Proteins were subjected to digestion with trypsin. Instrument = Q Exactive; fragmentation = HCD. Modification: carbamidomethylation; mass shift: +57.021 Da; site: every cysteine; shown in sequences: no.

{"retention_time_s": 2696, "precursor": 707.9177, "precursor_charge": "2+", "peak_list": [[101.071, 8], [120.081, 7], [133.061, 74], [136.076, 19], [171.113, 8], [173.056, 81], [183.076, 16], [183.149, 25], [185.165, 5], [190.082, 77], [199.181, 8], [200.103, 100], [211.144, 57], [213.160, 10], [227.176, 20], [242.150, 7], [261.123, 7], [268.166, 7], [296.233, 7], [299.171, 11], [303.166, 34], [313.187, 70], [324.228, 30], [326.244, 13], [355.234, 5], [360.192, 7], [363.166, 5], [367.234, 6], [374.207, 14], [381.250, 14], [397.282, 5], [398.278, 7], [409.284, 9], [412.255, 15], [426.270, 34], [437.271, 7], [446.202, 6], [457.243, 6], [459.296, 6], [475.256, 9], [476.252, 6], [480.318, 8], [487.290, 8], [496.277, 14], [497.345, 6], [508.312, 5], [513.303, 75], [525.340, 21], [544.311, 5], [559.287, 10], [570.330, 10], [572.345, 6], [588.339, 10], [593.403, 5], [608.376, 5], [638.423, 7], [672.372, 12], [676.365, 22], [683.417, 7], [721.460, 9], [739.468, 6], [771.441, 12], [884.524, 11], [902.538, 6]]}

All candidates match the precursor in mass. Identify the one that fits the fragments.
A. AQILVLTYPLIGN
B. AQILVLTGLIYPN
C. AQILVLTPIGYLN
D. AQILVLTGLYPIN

A - AQILVLTYPLIGN. Matching the b and y ions to the spectrum gives 12 for A, 8 for B, 8 for C and 8 for D.

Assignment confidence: very strong
Identified fragments:
200.103	b2
173.056	y2-NH3
190.082	y2
513.303	y5
133.061	y1
313.187	b3
211.144	PL internal
426.270	b4
303.166	y3
324.228	PLI internal
183.149	PL-CO internal
676.365	y6
525.340	b5
227.176	IL internal
136.076	Y immonium
183.076	b2-NH3
496.277	y5-NH3
374.207	YPL internal
381.250	PLIG internal
326.244	ILV internal
884.524	b8-H2O
213.160	LV internal
721.460	b7-H2O
475.256	LTYP internal
171.113	IG internal
199.181	IL-CO internal
101.071	Q immonium
487.290	YPLI internal
261.123	YP internal
398.278	a4
638.423	b6
242.150	QI internal
497.345	a5
739.468	b7
902.538	b8
355.234	QIL internal
508.312	b5-NH3
185.165	LV-CO internal